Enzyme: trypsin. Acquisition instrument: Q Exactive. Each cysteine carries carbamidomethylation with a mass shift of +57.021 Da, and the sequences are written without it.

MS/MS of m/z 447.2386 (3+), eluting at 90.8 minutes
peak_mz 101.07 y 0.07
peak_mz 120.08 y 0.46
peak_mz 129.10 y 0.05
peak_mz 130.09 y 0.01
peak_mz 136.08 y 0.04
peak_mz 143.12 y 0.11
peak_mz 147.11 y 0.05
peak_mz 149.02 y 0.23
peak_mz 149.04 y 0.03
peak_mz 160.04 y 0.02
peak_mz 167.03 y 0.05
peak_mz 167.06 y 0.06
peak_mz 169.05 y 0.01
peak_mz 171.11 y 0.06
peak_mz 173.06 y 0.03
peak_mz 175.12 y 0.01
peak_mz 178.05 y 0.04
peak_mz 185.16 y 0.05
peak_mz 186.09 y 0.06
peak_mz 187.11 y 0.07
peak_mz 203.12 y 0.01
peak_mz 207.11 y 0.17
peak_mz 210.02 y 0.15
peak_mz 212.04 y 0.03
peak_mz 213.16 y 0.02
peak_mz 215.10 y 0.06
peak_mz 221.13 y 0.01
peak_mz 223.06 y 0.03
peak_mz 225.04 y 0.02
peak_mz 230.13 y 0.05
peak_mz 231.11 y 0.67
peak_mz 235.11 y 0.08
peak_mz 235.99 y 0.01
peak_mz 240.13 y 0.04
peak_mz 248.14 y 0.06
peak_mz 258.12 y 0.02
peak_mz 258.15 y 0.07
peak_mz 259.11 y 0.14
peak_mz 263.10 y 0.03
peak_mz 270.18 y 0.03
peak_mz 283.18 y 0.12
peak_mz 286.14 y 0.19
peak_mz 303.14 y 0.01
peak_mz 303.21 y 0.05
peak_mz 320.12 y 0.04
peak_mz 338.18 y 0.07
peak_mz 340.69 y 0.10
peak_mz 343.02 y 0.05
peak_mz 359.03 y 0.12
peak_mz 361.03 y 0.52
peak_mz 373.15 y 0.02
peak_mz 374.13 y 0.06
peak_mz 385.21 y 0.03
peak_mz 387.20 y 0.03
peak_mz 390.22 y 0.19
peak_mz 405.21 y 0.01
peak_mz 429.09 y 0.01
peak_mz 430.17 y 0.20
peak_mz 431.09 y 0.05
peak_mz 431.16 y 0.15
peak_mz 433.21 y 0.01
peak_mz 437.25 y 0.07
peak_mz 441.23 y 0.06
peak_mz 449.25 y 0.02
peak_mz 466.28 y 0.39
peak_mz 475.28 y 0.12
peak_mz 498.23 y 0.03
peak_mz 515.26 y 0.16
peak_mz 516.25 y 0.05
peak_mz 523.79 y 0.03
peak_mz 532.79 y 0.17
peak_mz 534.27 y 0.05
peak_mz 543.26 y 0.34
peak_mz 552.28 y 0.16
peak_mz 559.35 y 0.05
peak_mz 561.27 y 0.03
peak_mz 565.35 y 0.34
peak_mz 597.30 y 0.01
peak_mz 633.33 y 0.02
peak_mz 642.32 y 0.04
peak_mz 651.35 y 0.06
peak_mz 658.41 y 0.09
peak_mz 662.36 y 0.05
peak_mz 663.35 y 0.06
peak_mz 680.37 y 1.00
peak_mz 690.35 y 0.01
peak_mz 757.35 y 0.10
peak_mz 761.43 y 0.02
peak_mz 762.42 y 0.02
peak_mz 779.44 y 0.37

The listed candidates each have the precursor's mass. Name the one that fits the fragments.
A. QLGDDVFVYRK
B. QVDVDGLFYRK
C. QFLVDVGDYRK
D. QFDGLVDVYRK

Which one? D, QFDGLVDVYRK. Matched fragment ions of the b and y series: 6 for A, 4 for B, 5 for C and 13 for D.

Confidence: near certain
Peak assignments:
a1 101.07
imm. F 120.08
y1-H2O 129.10
y1-NH3 130.09
imm. Y 136.08
internal GL-CO 143.12
y1 147.11
internal GL 171.11
internal DG 173.06
internal LV-CO 185.16
internal VD-CO 187.11
internal LV 213.16
internal VD 215.10
internal FD-CO 235.11
a2 248.14
b2-H2O 258.12
b2-NH3 259.11
internal FD 263.10
internal GLV 270.18
y4++ 283.18
internal DGL 286.14
y2 303.21
internal FDG 320.12
y5++ 340.69
b3-H2O 373.15
b3-NH3 374.13
internal DGLV 385.21
y6++ 390.22
b4-H2O 430.17
b4-NH3 431.16
internal FDGL 433.21
parent-H2O+++ 441.23
y3-NH3 449.25
y3 466.28
y8++ 475.28
y9-H2O++ 523.79
y9++ 532.79
internal DVYR 534.27
b5-H2O 543.26
b5 561.27
y4 565.35
b10++ 597.30
b6-H2O 642.32
y5-H2O 662.36
y5 680.37
b7-H2O 757.35
y6-H2O 761.43
y6-NH3 762.42
y6 779.44